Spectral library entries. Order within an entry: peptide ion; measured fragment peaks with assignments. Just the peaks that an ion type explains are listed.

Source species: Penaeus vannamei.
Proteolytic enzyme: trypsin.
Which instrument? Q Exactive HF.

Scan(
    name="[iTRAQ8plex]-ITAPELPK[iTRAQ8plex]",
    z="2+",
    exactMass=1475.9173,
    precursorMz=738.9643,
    data=[(390.300,10,"a1"),(418.294,60,"b1"),(451.314,100,"y1"),(519.343,13,"b2"),(548.369,52,"y2"),(572.373,9,"b3-H2O"),(590.381,24,"b3"),(887.552,21,"y5"),(929.563,9,"b6"),(1059.637,11,"y7")]
)
Reliability: almost certain, 98%

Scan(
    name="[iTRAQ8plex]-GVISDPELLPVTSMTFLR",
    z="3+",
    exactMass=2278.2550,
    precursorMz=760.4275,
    data=[(169.134,37,"int(PV-CO)"),(175.119,14,"y1"),(197.128,20,"int(PV)"),(199.108,9,"int(PE-CO)"),(227.102,28,"int(PE)"),(305.210,13,"tag ion"),(340.185,8,"int(PEL)"),(362.229,10,"b1"),(461.300,22,"b2"),(526.284,8,"y9(2+)"),(574.386,19,"b3"),(661.413,9,"b4"),(754.397,11,"y6"),(776.444,74,"b5"),(855.438,40,"y7"),(954.510,11,"y8"),(1002.540,61,"b7"),(1051.561,100,"y9"),(1115.621,23,"b8"),(1228.700,7,"b9")]
)
Reliability: almost certain, 99%

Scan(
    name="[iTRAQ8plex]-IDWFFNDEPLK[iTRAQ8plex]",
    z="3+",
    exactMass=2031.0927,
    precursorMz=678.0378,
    data=[(102.055,13,"Imm-E"),(159.092,18,"Imm-W"),(183.149,29,"int(PL-CO)"),(211.143,10,"int(PL)"),(230.076,15,"int(ND)"),(245.075,6,"int(DE)"),(262.118,14,"int(FN)"),(302.112,6,"int(DW)"),(305.209,20,"tag ion"),(331.229,43,"y3(2+)"),(359.120,9,"int(NDE)"),(377.144,16,"int(FND)"),(390.300,6,"a1"),(418.293,54,"b1"),(451.315,95,"y1"),(533.320,96,"b2"),(564.400,40,"y2"),(661.452,100,"y3"),(691.407,15,"a3"),(719.401,56,"b3"),(772.478,8,"y4-H2O"),(866.469,54,"b4"),(1013.532,10,"b5"),(1242.600,11,"b7")]
)
Reliability: almost certain, 99%

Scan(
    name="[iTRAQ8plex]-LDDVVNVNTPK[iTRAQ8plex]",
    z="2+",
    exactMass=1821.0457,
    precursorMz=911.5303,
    data=[(418.294,46,"b1"),(451.316,50,"y1"),(533.322,47,"b2"),(548.370,100,"y2"),(648.348,86,"b3"),(747.419,44,"b4"),(763.459,31,"y4"),(846.488,36,"b5"),(960.528,36,"b6"),(1059.600,23,"b7")]
)
Reliability: almost certain, 99%